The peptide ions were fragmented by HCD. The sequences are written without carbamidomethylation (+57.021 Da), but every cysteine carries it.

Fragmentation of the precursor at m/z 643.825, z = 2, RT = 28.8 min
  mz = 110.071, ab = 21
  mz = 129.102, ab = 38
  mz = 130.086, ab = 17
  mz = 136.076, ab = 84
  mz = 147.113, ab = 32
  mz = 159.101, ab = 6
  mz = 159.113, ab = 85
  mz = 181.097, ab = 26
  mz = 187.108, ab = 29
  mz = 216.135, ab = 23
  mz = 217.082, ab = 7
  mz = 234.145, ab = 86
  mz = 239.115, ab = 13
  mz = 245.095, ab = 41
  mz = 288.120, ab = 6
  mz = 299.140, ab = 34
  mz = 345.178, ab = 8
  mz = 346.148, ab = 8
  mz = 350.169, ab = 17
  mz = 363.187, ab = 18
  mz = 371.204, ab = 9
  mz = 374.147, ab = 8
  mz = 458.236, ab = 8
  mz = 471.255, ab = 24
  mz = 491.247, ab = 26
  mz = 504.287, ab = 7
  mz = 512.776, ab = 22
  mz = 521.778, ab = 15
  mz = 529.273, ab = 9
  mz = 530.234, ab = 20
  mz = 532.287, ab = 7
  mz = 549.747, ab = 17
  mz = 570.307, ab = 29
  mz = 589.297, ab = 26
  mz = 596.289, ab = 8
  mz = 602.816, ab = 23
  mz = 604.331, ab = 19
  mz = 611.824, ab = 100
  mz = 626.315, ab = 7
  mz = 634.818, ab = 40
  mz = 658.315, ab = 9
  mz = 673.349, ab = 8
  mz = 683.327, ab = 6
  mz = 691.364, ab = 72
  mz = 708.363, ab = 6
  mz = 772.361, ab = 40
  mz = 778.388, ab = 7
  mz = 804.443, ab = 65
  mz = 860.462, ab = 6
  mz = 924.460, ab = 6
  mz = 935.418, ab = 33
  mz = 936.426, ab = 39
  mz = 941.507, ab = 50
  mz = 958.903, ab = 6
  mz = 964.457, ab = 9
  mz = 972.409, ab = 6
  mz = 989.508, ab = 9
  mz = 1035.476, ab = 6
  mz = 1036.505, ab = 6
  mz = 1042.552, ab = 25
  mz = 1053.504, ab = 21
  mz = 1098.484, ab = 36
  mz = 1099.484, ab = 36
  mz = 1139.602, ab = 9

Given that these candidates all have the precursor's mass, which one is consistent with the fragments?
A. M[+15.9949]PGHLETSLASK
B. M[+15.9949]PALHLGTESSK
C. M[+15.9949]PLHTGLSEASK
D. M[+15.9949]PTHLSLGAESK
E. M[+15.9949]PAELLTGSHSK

Answer: D
b and y ions matched: 8 for A, 8 for B, 10 for C, 17 for D and 10 for E.

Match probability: 0.99
Fragment annotation: 110.07: immonium H, 129.10: y1-H2O, 130.09: y1-NH3, 147.11: y1, 181.10: b2-CH4SO, 216.14: y2-H2O, 217.08: int(ES), 234.15: y2, 239.12: int(TH), 245.10: b2, 288.12: int(AES), 345.18: y3-H2O, 363.19: y3, 471.26: y9^2+, 491.25: y5, 512.78: y10-H2O^2+, 521.78: y10^2+, 532.29: b5-CH4SO, 570.31: y11^2+, 596.29: b5, 604.33: y6, 611.82: precursor-CH4SO^2+, 634.82: precursor-H2O^2+, 673.35: y7-H2O, 691.36: y7, 778.39: b7-H2O, 804.44: y8, 860.46: b9-CH4SO, 924.46: b9, 941.51: y9, 989.51: b10-CH4SO, 1042.55: y10, 1053.50: b10, 1139.60: y11